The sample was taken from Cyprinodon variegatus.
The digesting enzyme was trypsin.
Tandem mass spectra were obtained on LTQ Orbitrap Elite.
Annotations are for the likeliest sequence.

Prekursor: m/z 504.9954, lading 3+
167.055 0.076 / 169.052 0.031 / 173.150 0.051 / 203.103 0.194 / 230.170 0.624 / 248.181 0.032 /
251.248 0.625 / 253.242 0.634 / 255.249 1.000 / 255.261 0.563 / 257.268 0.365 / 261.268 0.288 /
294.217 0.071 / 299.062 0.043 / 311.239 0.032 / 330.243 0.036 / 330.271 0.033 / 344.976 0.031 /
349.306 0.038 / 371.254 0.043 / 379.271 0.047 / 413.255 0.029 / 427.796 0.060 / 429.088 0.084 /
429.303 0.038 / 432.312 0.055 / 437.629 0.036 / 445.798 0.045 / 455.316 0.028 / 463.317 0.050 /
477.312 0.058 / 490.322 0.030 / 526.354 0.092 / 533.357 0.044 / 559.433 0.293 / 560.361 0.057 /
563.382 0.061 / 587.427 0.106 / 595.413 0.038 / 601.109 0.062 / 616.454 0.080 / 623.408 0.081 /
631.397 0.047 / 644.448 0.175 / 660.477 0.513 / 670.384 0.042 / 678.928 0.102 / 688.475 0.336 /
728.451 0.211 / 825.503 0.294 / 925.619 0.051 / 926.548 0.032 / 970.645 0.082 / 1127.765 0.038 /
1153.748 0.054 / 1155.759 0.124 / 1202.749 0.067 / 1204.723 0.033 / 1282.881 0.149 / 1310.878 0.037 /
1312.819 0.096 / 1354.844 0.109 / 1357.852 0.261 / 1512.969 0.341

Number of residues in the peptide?
Peptide length = 8 residues.

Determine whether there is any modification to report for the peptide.
Yes, list a TMT 6/10/11-plex tag on the N-terminus, a TMT 6/10/11-plex tag on K1 and a TMT 6/10/11-plex tag on K6.

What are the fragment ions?
203.103,y2
230.170,whole tag
294.217,b1^2
413.255,y6^2
477.312,b5^2
526.354,internal PAK[+229.1629]
559.433,a1
560.361,y3
587.427,b1
623.408,internal PPAK[+229.1629]
631.397,y4
660.477,a2
688.475,b2
728.451,y5
825.503,y6
926.548,y7
1282.881,a6
1310.878,b6
1512.969,precursor

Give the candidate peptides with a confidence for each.
[+229.1629]-K[+229.1629]TPPAK[+229.1629]PS
Chance of being right: 99%

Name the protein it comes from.
Nucleolin (A0A3Q2CX89), residues 167 to 174.